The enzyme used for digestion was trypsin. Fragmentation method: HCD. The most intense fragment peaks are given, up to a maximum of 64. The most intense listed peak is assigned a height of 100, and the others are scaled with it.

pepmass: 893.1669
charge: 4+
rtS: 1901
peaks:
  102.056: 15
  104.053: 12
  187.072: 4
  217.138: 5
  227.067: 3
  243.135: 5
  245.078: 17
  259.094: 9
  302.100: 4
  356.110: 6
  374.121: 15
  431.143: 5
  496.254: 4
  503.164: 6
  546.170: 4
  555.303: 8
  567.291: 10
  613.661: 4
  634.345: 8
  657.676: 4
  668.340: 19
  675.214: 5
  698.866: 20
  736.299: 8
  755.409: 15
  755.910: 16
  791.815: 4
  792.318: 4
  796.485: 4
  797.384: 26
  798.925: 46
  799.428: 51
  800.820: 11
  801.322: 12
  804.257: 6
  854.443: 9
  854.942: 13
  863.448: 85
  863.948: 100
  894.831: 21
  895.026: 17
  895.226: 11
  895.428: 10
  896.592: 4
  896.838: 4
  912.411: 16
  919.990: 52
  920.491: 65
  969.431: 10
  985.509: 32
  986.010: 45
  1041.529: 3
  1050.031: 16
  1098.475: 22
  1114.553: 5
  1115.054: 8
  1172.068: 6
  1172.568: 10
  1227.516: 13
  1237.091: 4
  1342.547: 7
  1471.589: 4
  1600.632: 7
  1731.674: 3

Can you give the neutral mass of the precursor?
In daltons, 3568.638, from (m/z − 1.00728) × 4.

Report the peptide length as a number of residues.
The peptide has 31 residues.

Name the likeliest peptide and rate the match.
[Gln->pyro-Glu]-QVERATEDGEEDEEMIESIENLEDLKGHSVR
Assignment confidence: almost certain

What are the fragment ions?
863.95 y15^2+ isotope, 863.45 y15^2+, 920.49 y16^2+ isotope, 919.99 y16^2+, 799.43 y14^2+ isotope, 798.93 y14^2+, 986.01 y17^2+ isotope, 985.51 y17^2+, 797.38 b7, 1098.48 b10, 698.87 y12^2+, 668.34 b6, 245.08 internal ED, 912.41 b8, 1050.03 y18^2+, 755.91 y13^2+ isotope, 374.12 internal EED, 755.41 y13^2+, 102.06 Imm-E, 854.94 y15-H2O^2+ isotope, 1227.52 b11, 801.32 b14^2+ isotope, 104.05 Imm-M, 800.82 b14^2+, 567.29 b5, 1172.57 y20^2+ isotope, 969.43 b9, 259.09 internal EE, 854.44 y15-H2O^2+, 1115.05 y19^2+ isotope, 555.30 y5, 736.30 b13^2+, 634.35 y11^2+, 1600.63 b14, 1342.55 b12, 1172.07 y20^2+, 503.16 internal EEDE, 356.11 internal EED-H2O, 431.14 internal EDGE, 243.14 internal IE, 1114.55 y19^2+, 792.32 b14-H2O^2+ isotope, 613.66 y16^3+, 187.07 internal GE, 796.49 y7, 302.10 internal EDG, 496.25 b4, 1471.59 b13, 791.82 b14-H2O^2+, 227.07 internal ED-H2O, 1731.67 b15

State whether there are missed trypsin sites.
The peptide has 2, after R4 and K26.

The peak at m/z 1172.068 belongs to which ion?
m/z: 1172.068 | Ion: y20^2+ | Description: the last 20 residues (DEEMIESIENLEDLKGHSVR), charge 2+